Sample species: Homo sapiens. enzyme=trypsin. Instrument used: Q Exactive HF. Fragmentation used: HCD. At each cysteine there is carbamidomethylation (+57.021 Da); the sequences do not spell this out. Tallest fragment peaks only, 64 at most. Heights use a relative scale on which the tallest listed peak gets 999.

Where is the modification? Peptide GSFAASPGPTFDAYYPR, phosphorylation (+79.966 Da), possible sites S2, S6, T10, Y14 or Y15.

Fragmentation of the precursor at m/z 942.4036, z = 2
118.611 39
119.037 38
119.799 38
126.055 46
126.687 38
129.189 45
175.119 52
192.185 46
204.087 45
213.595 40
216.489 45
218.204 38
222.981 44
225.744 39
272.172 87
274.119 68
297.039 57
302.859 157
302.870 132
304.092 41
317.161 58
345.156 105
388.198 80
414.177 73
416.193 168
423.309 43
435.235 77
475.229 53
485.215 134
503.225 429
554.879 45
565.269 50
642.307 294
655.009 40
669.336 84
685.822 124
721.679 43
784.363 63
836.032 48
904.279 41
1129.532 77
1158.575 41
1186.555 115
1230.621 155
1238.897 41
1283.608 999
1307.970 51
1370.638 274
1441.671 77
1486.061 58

The evidence from y12²⁺ at 685.822, y12 at 1370.638 and y13 at 1441.671 fits S2 and not S6. The site that agrees with y11²⁺ at 642.307, y11 at 1283.608 and y12 at 1370.638 is S2 and not T10. Checked against y11²⁺ at 642.307, y11 at 1283.608 and y12 at 1370.638: S2 fits, no fit for Y14. So it is S2: GS(ph)FAASPGPTFDAYYPR.

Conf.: secure
Assigned peaks:
| m/z | ion |
|---|---|
| 175.119 | y1 |
| 272.172 | y2 |
| 274.119 | b3-H3PO4 |
| 345.156 | b4-H3PO4 |
| 416.193 | b5-H3PO4 |
| 435.235 | y3 |
| 503.225 | b6-H3PO4 |
| 565.269 | y9²⁺ |
| 642.307 | y11²⁺ |
| 669.336 | y5 |
| 685.822 | y12²⁺ |
| 784.363 | y6 |
| 1129.532 | y9 |
| 1186.555 | y10 |
| 1283.608 | y11 |
| 1370.638 | y12 |
| 1441.671 | y13 |